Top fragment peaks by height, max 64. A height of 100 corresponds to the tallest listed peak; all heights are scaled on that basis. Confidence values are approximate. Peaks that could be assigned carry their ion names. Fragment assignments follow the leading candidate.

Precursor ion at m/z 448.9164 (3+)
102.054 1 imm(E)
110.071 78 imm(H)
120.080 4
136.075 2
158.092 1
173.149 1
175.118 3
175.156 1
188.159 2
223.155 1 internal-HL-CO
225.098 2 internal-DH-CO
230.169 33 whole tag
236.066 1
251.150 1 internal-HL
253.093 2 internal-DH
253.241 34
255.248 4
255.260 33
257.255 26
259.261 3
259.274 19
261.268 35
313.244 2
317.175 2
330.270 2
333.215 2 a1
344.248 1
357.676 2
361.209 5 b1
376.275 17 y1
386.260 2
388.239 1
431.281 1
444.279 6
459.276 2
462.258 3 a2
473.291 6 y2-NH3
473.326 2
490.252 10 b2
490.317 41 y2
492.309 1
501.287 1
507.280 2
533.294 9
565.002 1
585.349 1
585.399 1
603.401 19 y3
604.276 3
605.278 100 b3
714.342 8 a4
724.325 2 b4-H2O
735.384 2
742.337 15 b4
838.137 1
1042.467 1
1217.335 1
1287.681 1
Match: [TMT6plex]-MEDHLNK[TMT6plex] [very high, 99%]
Formula: C52[13C]8H99N13[15N]2O17S; Calculated mass: 1343.7273 Da; Bonds covered: 6 of 6; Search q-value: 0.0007; Order taken from the database: none

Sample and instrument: Sample source (organism): Mytilus galloprovincialis. Experimental condition: run type: fraction series; material: gills; mixed conditions: control, solvent control (acetone) and TDCPP 10 µg/L at 7 and 28 days; extract: high pH reversed-phase peptide fraction; fraction: fraction 4. Enzymatic digestion was performed using trypsin. These spectra were measured on LTQ Orbitrap Elite.